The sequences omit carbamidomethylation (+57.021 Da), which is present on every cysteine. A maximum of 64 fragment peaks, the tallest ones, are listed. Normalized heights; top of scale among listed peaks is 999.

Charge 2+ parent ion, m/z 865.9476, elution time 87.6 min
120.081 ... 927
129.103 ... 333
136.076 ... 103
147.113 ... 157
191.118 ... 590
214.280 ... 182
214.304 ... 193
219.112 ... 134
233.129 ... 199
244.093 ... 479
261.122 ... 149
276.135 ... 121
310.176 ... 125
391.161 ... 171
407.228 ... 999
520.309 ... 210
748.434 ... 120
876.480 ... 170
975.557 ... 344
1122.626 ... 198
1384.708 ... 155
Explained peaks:
y1 +K: 147.113
y2 +Y: 310.176
y3 +P: 407.228
y4 +L: 520.309
y6 +LD: 748.434
y7 +Q: 876.480
y8 +V: 975.557
y9 +F: 1122.626
y11 +DF: 1384.708
b2 +AF: 219.112
y1-18: 129.103
a2: 191.118
internal PY-28: 233.129
internal QD: 244.093
internal PY: 261.122
internal FQ: 276.135
internal FQD: 391.161
F immonium: 120.081
Y immonium: 136.076
Sequences that fit:
1) AFQDFFVQLDLPYK	confident, 99%
PTMs: none
Formula: C85H119N17O22
Calculated mass: 1729.8716 Da
Taxon: Dreissena polymorpha
Measured neutral mass: 1729.881 Da

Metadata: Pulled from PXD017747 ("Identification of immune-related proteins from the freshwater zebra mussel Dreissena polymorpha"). Organism(s): Dreissena polymorpha. Proteolysis: trypsin. MS/MS acquired on Q Exactive HF.